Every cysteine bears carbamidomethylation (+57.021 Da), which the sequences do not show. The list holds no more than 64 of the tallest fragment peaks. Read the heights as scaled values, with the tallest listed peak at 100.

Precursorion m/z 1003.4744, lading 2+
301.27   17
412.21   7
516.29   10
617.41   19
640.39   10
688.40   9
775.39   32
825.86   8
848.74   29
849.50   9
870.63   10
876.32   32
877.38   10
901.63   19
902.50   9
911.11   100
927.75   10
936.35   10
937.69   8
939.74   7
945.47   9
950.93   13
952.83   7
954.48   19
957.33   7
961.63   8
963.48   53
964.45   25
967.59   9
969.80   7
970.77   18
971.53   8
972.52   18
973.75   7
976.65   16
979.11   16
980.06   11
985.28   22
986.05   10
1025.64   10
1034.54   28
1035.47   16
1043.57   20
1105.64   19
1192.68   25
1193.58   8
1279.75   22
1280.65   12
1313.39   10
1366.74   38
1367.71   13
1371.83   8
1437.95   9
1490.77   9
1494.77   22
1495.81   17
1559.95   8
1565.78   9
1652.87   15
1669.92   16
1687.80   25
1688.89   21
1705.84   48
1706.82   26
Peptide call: ANPASAGASSSAASTSATSQPGK [confident, 99%]
Formula: C79H132N26O35
Theoretical neutral mass: 2004.9348 Da
Precursor mass error: -0.3 ppm
Backbone bonds with an ion: 16 of 22
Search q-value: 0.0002
Peaks accounted for: 301.27 -> y3, 412.21 -> y4-NH3, 516.29 -> y5, 617.41 -> y6, 640.39 -> b8, 688.40 -> y7, 775.39 -> y8, 876.32 -> y9, 877.38 -> y9 M+1, 911.11 -> y21^2, 945.47 -> y10-H2O, 954.48 -> b12-H2O, 963.48 -> y10, 964.45 -> y10 M+1, 972.52 -> b12, 1034.54 -> y11, 1035.47 -> y11 M+1, 1043.57 -> b13, 1105.64 -> y12, 1192.68 -> y13, 1193.58 -> y13 M+1, 1279.75 -> y14, 1280.65 -> y14 M+1, 1366.74 -> y15, 1367.71 -> y15 M+1, 1490.77 -> b18, 1494.77 -> y17, 1495.81 -> y17 M+1, 1559.95 -> b19-H2O, 1565.78 -> y18, 1652.87 -> y19, 1687.80 -> b20-H2O, 1688.89 -> b20-H2O M+1, 1705.84 -> b20

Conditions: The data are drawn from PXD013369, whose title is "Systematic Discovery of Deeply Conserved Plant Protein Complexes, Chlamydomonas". Species of origin: Chlamydomonas reinhardtii. Conditions of this sample: run type: fraction series; strain: UTEX 2337 (cell wall-less); material: whole cells; extract: nuclear extract (CelLytic PN kit); method: size exclusion fractionation (BioSep-SEC-s4000), Orbitrap Fusion; fraction: 27. Digestion protease: trypsin. Fragment masses are of low resolution, good to about 0.5 m/z.